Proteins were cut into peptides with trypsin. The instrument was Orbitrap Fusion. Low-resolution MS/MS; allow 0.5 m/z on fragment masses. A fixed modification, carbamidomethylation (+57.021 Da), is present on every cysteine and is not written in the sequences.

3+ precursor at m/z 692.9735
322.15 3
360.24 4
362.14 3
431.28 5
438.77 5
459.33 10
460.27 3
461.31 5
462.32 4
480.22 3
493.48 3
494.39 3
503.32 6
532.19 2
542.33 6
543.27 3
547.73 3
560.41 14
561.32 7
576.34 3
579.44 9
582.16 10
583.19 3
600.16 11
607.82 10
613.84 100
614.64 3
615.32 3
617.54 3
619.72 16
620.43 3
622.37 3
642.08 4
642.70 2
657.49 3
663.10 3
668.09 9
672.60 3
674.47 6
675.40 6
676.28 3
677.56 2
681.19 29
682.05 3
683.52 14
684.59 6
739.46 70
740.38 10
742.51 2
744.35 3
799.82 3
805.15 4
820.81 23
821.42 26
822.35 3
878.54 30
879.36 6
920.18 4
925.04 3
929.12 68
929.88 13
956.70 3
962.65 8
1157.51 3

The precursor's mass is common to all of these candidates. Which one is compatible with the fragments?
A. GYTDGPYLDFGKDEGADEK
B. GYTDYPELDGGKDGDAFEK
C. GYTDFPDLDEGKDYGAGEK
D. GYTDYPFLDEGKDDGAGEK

Answer: D
b and y ions matched: 7 for A, 7 for B, 8 for C and 12 for D.

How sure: 99%
Explained peaks:
322.15: b_3
438.77: y_9^2
461.31: y_5
503.32: y_10^2
576.34: y_6
582.16: b_5-18
583.19: b_5-18+i
600.16: b_5
613.84: y_17-18^3
619.72: y_17^3
739.46: y_14^2
820.81: y_15^2
878.54: y_16^2
929.12: y_17^2